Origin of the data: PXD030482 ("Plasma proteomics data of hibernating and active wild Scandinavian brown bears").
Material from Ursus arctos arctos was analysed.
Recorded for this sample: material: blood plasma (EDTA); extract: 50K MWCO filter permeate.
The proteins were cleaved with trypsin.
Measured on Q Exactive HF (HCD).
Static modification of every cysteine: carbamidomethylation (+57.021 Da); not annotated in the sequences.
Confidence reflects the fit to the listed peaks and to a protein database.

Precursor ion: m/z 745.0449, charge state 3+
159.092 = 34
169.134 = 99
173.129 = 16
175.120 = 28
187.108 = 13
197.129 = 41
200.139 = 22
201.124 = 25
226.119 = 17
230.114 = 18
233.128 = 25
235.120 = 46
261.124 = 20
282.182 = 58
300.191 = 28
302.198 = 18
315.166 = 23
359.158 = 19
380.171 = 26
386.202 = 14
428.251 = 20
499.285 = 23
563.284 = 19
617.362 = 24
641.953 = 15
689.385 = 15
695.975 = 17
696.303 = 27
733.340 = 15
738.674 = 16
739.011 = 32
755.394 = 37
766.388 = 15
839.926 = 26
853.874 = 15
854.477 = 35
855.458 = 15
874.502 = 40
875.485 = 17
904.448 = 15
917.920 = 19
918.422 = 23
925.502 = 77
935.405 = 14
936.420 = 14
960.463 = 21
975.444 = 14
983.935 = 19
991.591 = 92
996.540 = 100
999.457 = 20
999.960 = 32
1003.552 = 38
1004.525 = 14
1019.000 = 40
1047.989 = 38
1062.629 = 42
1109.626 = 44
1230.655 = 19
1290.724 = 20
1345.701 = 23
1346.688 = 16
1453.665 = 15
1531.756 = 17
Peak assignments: y1 +R at 175.120 | y5 at 617.362 | y7 +KE at 874.502 | y8 +E at 1003.552 | y10 +NL at 1230.655 | y11 +D at 1345.701 | y12 +W at 1531.756 | y12++ at 766.388 | y13++ +F at 839.926 | y14++ +E at 904.448 | y16++ +TQ at 1019.000 | b2 +PV at 197.129 | y4-NH3 at 499.285 | a2 at 169.134 | int(TQE) at 359.158 | imm(W) at 159.092
Matches:
#1 PVTQEFWDNLEKETEVLR [0.99]
Elemental formula: C100H153N25O33
Error: +3.0 ppm
Bonds covered: 10 of 17
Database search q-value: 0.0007
Precursor neutral mass: 2232.113 Da
Residues the ladder does not order: P1-V2, T3-Q4, N9-L10, K12-E13, T14-L17